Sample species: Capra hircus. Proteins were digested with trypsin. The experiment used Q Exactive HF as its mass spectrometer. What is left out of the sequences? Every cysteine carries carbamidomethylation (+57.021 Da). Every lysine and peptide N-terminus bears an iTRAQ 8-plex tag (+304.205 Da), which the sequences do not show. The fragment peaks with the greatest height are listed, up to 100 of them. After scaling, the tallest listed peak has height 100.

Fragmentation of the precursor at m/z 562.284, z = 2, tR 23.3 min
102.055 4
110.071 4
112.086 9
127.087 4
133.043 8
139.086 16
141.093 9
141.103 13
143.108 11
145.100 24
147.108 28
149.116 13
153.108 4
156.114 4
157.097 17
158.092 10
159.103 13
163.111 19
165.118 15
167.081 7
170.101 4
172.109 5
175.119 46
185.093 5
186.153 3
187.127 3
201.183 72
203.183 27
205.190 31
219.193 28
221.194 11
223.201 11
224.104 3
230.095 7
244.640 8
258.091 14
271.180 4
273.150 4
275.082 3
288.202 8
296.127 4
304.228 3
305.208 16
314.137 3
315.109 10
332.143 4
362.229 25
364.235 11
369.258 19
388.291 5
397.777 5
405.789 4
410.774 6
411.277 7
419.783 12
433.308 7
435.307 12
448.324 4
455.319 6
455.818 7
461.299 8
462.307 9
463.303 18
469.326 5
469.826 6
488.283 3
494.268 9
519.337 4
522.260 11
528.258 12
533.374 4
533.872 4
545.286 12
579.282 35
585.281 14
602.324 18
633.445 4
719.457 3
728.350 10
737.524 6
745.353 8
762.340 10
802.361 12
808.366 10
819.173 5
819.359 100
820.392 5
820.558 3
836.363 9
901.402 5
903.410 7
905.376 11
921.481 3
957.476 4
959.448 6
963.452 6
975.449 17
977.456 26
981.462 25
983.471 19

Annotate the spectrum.
175.119 (y1 +R), 288.202 (y2 +L), 545.286 (y4 +PC), 273.150 (y4^2), 762.340 (y6 +CG), 362.229 (b1 +G), 522.260 (b2 +C), 579.282 (b3 +G), 836.363 (b5 +PC), 158.092 (y1-17), 271.180 (y2-17), 528.258 (y4-17), 585.281 (y5-17), 494.268 (a2), 112.086 (Imm-R-17), 133.043 (Imm-C(cam))

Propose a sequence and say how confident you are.
GCGPCLR
Estimated probability: 90%

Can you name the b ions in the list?
b1, b2, b3 and b5.

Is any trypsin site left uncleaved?
Count: 0.